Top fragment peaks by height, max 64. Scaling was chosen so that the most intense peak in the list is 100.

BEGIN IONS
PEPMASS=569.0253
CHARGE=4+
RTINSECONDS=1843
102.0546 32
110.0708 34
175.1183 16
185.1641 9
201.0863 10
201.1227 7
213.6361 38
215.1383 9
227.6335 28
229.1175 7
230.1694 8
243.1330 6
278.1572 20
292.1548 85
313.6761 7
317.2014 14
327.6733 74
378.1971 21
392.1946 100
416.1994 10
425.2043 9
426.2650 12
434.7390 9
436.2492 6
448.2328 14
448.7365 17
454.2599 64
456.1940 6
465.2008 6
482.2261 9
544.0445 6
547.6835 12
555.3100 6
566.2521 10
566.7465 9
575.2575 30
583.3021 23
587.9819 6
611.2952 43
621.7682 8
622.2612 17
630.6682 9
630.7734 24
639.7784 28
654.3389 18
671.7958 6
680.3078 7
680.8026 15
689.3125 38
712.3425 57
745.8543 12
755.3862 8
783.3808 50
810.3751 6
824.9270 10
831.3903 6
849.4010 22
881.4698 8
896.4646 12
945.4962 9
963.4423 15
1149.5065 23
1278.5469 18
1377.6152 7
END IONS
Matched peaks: 175.1183 is y1 +R, 448.2328 is y3 +C[Carbamidomethyl]I, 611.2952 is y4 +Y, 712.3425 is y5 +T, 849.4010 is y6 +H, 425.2043 is y6^2, 963.4423 is y7 +N, 482.2261 is y7^2, 1149.5065 is y9 +GE, 575.2575 is y9^2, 1278.5469 is y10 +E, 639.7784 is y10^2, 1377.6152 is y11 +V, 689.3125 is y11^2, 745.8543 is y12^2 +I, 810.3751 is y13^2 +E, 317.2014 is b1 +[TMT6plex]-S, 454.2599 is b2 +H, 227.6335 is b2^2, 583.3021 is b3 +E, 292.1548 is b3^2, 654.3389 is b4 +A, 327.6733 is b4^2, 783.3808 is b5 +E, 392.1946 is b5^2, 896.4646 is b6 +I, 448.7365 is b6^2, 831.3903 is y6-H2O, 416.1994 is y6-H2O^2, 566.2521 is y9-H2O^2, 566.7465 is y9-NH3^2, 630.7734 is y10-H2O^2, 680.3078 is y11-H2O^2, 680.8026 is y11-NH3^2, 436.2492 is b2-H2O, 426.2650 is a2, 555.3100 is a3, 755.3862 is a5, 201.0863 is internal EA, 201.1227 is internal VE-CO, 215.1383 is internal EI-CO, 229.1175 is internal VE, 243.1330 is internal EI, 102.0546 is imm. E, 110.0708 is imm. H, 230.1694 is whole tag
Best match: [TMT6plex]-SHEAEIVEGENHTYC[Carbamidomethyl]IR
ID confidence: 99%
Calculated mass: 2272.0745 Da
Matched intensity: 84%
Backbone bonds with an ion: 14 of 16
Measured neutral mass: 2272.072 Da
Order not fixed by the main ion series: G9-E10, C15-I16

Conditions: Taxon: Felis catus. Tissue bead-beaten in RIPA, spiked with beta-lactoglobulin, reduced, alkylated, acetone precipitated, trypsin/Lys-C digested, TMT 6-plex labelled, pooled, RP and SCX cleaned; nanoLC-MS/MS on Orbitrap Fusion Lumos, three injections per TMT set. Sample conditions: material: kidney cortex. Cleaved with trypsin. Recorded on Orbitrap Fusion Lumos.